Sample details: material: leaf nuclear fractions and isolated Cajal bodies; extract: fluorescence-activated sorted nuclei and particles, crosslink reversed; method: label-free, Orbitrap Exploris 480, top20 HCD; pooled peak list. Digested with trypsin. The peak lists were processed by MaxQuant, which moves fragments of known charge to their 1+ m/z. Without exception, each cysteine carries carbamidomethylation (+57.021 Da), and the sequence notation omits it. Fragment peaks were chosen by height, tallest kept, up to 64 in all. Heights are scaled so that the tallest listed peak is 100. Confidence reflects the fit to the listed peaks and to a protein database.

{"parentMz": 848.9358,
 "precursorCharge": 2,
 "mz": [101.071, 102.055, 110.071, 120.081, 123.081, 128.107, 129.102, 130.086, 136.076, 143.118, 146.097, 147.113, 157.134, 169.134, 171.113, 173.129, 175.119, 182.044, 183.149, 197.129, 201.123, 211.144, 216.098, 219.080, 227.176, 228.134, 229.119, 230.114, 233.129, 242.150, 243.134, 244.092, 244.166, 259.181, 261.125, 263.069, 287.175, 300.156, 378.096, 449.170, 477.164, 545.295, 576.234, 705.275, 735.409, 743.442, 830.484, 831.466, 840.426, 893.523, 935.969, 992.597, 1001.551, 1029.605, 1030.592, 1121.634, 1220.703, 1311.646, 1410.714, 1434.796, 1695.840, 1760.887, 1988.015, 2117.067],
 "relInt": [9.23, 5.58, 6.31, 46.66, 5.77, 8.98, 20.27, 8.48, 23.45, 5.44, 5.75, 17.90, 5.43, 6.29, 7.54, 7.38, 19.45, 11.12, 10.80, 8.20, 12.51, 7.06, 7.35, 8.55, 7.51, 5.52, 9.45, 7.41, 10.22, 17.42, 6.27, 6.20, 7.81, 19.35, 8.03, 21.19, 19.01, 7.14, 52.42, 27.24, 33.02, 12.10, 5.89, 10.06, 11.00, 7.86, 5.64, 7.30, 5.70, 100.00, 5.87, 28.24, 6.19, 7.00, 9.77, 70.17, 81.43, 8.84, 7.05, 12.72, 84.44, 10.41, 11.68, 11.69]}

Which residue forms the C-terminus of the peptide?
Arginine [R].

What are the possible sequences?
1) DM(+15.99)DVVEVPTFLFIR [99%]

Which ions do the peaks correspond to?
[(175.119, "y1"), (893.523, "y7"), (992.597, "y8"), (1121.634, "y9"), (1220.703, "y10"), (1434.796, "y12"), (263.069, "b2"), (378.096, "b3"), (477.164, "b4"), (576.234, "b5"), (705.275, "b6"), (449.170, "a4"), (840.426, "p-NH3++"), (169.134, "internal VP-CO"), (197.129, "internal VP"), (201.123, "internal VE-CO"), (229.119, "internal VE"), (102.055, "E immonium"), (120.081, "F immonium")]

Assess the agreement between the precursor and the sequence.
That is an error of +1.7 ppm, since the calculated m/z is 848.9344.

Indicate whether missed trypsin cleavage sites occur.
Zero.

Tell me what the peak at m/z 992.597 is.
m/z 992.597 corresponds to y8, i.e. the last 8 residues (VPTFLFIR), charge 1+.

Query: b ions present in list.
b2, b3, b4, b5 and b6.